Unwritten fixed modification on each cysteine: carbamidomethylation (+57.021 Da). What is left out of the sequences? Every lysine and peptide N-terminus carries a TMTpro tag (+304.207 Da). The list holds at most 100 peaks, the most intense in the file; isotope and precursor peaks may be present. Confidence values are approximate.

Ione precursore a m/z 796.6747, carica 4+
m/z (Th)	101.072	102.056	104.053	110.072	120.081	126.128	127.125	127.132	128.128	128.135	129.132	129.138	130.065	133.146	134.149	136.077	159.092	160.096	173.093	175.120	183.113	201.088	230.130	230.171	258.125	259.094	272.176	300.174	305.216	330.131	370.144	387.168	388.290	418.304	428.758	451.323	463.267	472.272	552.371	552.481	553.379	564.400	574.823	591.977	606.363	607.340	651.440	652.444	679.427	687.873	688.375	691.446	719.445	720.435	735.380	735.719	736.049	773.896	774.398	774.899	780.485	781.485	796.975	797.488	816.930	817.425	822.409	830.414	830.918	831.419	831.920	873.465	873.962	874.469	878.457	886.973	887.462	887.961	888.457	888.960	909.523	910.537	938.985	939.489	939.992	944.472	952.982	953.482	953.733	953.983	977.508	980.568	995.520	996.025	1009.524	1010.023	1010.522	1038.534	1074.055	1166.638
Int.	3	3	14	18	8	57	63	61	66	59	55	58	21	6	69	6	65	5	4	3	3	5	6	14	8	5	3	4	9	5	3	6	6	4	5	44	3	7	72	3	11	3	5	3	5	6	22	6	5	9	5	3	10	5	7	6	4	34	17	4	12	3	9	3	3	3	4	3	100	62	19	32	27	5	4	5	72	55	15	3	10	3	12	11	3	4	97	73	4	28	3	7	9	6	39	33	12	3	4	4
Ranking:
1. SSQLNSARPEGDNIMIWAEEVTK - very strong
Share of listed intensity explained: 83%
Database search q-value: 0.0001
Measured neutral mass: 3182.670 Da
Matched peaks: 451.32 (y1 +K); 552.37 (y2 +T); 651.44 (y3 +V); 780.49 (y4 +E); 909.52 (y5 +E); 980.57 (y6 +A); 1166.64 (y7 +W); 607.34 (b3 +SSQ); 574.82 (b8++); 687.87 (b10++ +PE); 773.90 (b12++ +GD); 830.92 (b13++ +N); 887.46 (b14++ +I); 952.98 (b15++ +M); 1009.52 (b16++ +I); 822.41 (b13-NH3++); 878.46 (b14-H2O++); 944.47 (b15-NH3++); 173.09 (internal AE-CO); 201.09 (internal AE); 230.13 (internal WA-CO); 258.13 (internal WA); 259.09 (internal EE); 272.18 (internal IW-CO); 300.17 (internal IW); 330.13 (internal AEE); 387.17 (internal WAE); 101.07 (immonium Q); 102.06 (immonium E); 104.05 (immonium M); 159.09 (immonium W); 305.22 (tag ion); 126.13 (reporter); 127.13 (reporter); 127.13 (reporter); 128.13 (reporter); 128.14 (reporter); 129.13 (reporter); 129.14 (reporter); 133.15 (reporter); 134.15 (reporter); 160.10 (immonium W isotope); 553.38 (y2 isotope); 652.44 (y3 isotope); 688.38 (b10++ isotope); 774.40 (b12++ isotope); 774.90 (b12++ 2nd isotope); 781.49 (y4 isotope); 831.42 (b13++ isotope); 831.92 (b13++ 2nd isotope); 887.96 (b14++ isotope); 888.46 (b14++ 2nd isotope); 888.96 (b14++ 3rd isotope); 953.48 (b15++ isotope); 953.98 (b15++ 2nd isotope); 1010.02 (b16++ isotope); 1010.52 (b16++ 2nd isotope)

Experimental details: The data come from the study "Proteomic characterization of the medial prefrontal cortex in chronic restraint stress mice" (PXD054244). Sample source (organism): Mus musculus. Conditions of this sample: material: medial prefrontal cortex. Protease: trypsin. The data come from Orbitrap Fusion Lumos.